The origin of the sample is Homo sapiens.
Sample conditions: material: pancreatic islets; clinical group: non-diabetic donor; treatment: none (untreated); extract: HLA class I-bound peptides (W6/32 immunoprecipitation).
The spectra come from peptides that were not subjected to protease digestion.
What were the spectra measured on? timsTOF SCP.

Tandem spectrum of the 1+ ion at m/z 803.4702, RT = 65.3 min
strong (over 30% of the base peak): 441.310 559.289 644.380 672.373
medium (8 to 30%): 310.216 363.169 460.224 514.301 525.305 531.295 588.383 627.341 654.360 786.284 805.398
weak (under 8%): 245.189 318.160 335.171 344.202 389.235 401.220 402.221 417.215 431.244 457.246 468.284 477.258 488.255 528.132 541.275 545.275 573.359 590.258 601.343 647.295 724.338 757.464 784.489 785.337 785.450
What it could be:
1. ASGFPVIL (prob. 65%)
2. TNFPVLI (prob. 15%)
3. SQFPVIL (prob. 15%)
More than one sequence is compatible with the scan.
Identified fragments (top candidate):
| m/z | ion |
|---|---|
| 245.19 | y2 |
| 441.31 | y4 |
| 588.38 | y5 |
| 363.17 | b4 |
| 460.22 | b5 |
| 559.29 | b6 |
| 672.37 | b7 |
| 541.28 | b6-H2O |
| 654.36 | b7-H2O |
| 335.17 | a4 |
| 531.30 | a6 |
| 644.38 | a7 |
| 785.45 | prec-H2O |
| 310.22 | internal PVI |
| 344.20 | internal FPV |
| 401.22 | internal GFPV |